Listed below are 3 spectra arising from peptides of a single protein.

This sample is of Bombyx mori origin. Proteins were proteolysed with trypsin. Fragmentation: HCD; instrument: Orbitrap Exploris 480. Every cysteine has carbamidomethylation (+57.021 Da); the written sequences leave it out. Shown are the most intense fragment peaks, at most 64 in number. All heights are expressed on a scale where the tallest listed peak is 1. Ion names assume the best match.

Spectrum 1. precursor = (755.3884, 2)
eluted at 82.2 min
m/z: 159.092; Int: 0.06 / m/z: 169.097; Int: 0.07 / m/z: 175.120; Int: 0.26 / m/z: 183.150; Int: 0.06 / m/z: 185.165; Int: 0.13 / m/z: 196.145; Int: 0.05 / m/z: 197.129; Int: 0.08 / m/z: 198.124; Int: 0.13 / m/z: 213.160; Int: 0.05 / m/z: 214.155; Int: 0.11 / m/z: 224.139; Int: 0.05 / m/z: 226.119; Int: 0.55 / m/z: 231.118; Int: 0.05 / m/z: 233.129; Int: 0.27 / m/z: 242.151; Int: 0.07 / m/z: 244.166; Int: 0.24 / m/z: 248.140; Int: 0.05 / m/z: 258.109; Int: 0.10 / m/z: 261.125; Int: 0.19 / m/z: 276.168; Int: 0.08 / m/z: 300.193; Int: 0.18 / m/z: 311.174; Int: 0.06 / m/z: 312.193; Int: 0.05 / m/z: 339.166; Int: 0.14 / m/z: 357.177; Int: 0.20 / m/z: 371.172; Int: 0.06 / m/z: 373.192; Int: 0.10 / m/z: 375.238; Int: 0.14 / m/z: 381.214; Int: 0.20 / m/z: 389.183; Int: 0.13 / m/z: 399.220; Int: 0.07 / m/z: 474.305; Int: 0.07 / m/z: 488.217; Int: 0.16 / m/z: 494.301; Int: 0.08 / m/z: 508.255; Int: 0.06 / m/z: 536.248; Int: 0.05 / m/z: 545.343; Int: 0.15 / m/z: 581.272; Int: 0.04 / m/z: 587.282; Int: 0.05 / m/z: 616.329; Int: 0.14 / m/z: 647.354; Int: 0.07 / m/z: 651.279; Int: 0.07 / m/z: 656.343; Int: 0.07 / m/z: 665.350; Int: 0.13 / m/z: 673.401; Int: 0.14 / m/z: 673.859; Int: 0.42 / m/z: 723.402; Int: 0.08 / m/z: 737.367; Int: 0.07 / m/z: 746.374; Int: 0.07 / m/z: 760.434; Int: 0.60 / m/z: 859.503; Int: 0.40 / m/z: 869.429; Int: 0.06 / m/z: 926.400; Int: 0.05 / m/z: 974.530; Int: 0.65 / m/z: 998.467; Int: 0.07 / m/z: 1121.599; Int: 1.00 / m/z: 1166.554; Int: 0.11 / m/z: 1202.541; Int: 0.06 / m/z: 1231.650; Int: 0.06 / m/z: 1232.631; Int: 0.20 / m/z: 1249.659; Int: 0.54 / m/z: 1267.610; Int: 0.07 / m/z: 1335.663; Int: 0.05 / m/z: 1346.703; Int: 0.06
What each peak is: 175.120 -> y1 | 198.124 -> internal PQ-CO | 226.119 -> internal PQ | 233.129 -> a2 | 261.125 -> b2 | 276.168 -> y2 | 300.193 -> internal VVT | 371.172 -> b3-H2O | 375.238 -> y3 | 389.183 -> b3 | 474.305 -> y4 | 488.217 -> internal PQFD | 508.255 -> a4 | 536.248 -> b4 | 545.343 -> y5 | 587.282 -> internal PQFDV | 616.329 -> y11-H2O 2+ | 651.279 -> b5 | 665.350 -> y12-NH3 2+ | 673.401 -> y6 | 673.859 -> y12 2+ | 760.434 -> y7 | 859.503 -> y8 | 974.530 -> y9 | 1121.599 -> y10 | 1231.650 -> y11-H2O | 1232.631 -> y11-NH3 | 1249.659 -> y11 | 1335.663 -> b12 | 1346.703 -> y12
Best hit: YPQFDVSQAVVTR 99%

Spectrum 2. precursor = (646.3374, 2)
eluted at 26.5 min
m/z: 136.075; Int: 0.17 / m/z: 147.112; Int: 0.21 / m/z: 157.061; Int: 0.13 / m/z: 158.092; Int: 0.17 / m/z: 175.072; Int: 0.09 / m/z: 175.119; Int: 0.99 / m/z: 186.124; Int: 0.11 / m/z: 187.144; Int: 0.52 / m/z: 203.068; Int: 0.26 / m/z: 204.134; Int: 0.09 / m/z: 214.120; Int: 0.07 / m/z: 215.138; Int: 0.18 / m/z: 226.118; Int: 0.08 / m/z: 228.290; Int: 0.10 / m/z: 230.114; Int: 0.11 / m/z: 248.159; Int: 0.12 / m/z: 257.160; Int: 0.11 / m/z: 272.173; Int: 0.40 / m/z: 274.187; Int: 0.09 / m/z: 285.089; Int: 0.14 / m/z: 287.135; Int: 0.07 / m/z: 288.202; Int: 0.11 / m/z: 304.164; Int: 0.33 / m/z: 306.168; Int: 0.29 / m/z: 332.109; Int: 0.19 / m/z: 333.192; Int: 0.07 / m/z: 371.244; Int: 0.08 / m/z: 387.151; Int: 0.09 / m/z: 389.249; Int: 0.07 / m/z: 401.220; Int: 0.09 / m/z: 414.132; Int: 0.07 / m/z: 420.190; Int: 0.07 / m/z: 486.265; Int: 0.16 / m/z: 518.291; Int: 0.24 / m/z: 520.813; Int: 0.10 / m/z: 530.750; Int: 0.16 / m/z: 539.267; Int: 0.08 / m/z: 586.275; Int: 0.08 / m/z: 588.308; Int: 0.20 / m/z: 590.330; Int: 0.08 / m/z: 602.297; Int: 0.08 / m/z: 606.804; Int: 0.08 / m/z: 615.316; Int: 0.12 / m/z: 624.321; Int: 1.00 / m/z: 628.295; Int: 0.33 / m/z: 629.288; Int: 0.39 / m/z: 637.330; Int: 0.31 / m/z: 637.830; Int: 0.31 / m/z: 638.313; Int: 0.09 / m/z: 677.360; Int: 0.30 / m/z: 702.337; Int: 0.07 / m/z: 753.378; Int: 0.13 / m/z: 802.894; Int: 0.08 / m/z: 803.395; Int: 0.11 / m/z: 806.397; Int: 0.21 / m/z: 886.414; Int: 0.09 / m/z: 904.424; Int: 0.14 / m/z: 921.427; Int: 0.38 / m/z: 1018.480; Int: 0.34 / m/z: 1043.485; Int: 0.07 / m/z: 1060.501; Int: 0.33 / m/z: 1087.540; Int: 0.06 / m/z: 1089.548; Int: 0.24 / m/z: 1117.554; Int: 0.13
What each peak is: 158.092 -> y1-NH3 | 175.119 -> y1 | 186.124 -> internal NV-CO | 187.144 -> a2 | 214.120 -> internal NV | 215.138 -> b2 | 257.160 -> y2-NH3 | 274.187 -> y2 | 332.109 -> internal DES | 371.244 -> b3 | 486.265 -> b4 | 530.750 -> y9-NH3 2+ | 539.267 -> y9 2+ | 590.330 -> y5 | 615.316 -> b5 | 637.330 -> precursor-H2O 2+ | 637.830 -> precursor-NH3 2+ | 677.360 -> y6 | 702.337 -> b6 | 803.395 -> b7 | 806.397 -> y7 | 886.414 -> b8-H2O | 904.424 -> b8 | 921.427 -> y8 | 1018.480 -> b9 | 1060.501 -> y9-NH3 | 1089.548 -> a10 | 1117.554 -> b10
Best hit: TLRDESTTNVR 99%

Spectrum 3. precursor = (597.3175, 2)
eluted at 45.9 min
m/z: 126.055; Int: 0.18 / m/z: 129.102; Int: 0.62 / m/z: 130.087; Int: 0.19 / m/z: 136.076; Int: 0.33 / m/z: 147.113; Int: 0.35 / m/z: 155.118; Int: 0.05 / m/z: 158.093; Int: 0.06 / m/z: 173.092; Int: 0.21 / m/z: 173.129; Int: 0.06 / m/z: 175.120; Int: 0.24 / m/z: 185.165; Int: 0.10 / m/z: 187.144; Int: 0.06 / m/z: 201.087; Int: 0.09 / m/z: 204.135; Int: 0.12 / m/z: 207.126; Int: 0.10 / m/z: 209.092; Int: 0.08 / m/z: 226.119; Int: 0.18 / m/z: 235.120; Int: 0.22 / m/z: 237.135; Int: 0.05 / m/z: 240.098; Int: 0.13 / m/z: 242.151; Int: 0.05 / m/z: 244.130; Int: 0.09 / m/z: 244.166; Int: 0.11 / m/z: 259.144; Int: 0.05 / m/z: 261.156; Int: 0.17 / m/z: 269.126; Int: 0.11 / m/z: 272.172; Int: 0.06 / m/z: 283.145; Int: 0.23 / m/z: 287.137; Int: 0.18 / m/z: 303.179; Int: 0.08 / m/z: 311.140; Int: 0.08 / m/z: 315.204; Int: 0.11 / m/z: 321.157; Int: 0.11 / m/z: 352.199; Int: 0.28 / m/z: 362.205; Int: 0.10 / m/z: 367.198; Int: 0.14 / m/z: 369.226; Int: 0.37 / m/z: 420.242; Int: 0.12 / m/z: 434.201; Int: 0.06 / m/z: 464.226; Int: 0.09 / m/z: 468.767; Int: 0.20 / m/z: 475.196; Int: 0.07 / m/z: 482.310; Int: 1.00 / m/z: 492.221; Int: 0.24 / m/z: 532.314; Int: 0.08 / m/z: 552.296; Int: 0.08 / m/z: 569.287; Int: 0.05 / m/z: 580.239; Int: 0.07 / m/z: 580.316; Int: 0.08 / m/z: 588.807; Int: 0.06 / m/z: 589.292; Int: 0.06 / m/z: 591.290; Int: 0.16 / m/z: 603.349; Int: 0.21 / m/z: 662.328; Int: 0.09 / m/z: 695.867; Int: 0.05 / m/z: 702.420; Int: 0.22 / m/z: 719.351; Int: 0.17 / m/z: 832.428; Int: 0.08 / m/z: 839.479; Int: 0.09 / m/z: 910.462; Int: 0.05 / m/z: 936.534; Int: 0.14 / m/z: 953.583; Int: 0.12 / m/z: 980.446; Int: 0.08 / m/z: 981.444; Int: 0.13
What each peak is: 129.102 -> y1-H2O | 130.087 -> y1-NH3 | 147.113 -> y1 | 240.098 -> b2-H2O | 242.151 -> internal AGL | 244.130 -> y2-NH3 | 261.156 -> y2 | 362.205 -> y3 | 420.242 -> y8 2+ | 464.226 -> a4 | 468.767 -> y9 2+ | 475.196 -> b4-NH3 | 492.221 -> b4 | 532.314 -> y5 | 588.807 -> precursor-NH3 2+ | 591.290 -> b5 | 603.349 -> y6 | 662.328 -> b6 | 702.420 -> y7 | 719.351 -> b7 | 832.428 -> b8 | 839.479 -> y8 | 936.534 -> y9
Best hit: [+42.0106]-TNPHVAGLTNK 99%

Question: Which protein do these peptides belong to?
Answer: Eukaryotic translation initiation factor 2A (A0A8R2AJV1).

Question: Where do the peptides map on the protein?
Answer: TNPHVAGLTNK (2-12), TLRDESTTNVR (27-37), YPQFDVSQAVVTR (200-212).

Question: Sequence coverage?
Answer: A total of 35 of 574 residues (6%).